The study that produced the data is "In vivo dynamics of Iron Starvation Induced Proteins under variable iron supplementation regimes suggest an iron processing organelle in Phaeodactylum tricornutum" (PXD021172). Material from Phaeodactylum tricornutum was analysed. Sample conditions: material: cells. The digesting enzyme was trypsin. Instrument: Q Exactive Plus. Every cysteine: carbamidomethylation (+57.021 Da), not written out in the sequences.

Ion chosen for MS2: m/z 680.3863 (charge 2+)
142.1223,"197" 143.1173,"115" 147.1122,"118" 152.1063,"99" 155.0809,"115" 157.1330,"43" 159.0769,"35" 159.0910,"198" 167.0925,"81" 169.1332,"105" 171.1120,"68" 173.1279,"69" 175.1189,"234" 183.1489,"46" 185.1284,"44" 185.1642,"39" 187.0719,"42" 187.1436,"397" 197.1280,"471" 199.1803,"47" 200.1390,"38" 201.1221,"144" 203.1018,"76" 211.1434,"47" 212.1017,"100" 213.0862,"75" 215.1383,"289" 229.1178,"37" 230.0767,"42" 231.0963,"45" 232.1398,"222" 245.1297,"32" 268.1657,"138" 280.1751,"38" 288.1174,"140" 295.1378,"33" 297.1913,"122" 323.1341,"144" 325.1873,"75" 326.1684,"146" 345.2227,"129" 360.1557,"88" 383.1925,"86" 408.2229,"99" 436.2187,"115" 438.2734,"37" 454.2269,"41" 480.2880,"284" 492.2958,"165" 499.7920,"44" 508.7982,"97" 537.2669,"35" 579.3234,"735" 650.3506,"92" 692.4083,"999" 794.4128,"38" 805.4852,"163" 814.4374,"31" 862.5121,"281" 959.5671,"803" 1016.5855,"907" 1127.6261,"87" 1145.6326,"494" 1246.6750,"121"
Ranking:
1. LTEGPGLLSFLGR (secure, 99%)
PTMs: none | Elemental formula: C62H102N16O18 | Monoisotopic mass: 1358.7558 Da | Bonds covered: 12 of 12 | From protein: Uncharacterized protein (PHATRDRAFT_42897, B7FPY6) | Protein positions: 279-291 | Taxon: Phaeodactylum tricornutum | Measured neutral mass: 1358.758 Da
Peaks accounted for: 692.4083 [y6], 1016.5855 [y10], 959.5671 [y9], 579.3234 [y5], 1145.6326 [y11], 197.1280 [b2-H2O], 187.1436 [a2], 215.1383 [b2], 480.2880 [y9++], 862.5121 [y8], 175.1189 [y1], 232.1398 [y2], 492.2958 [y4], 805.4852 [y7], 326.1684 [b3-H2O], 201.1221 [int LS], 288.1174 [int TEG], 268.1657 [int PGL], 345.2227 [y3], 1246.6750 [y12], 155.0809 [int GP], 143.1173 [int GL-CO], 212.1017 [int GPG], 508.7982 [y10++], 650.3506 [b7-H2O], 1127.6261 [y11-H2O], 383.1925 [b4-H2O], 203.1018 [int TE-CO], 213.0862 [int TE-H2O], 325.1873 [int GPGL], 173.1279 [int LS-CO], 171.1120 [int GL], 231.0963 [int TE], 499.7920 [y10-H2O++], 187.0719 [int EG], 159.0769 [int EG-CO], 537.2669 [b6-H2O]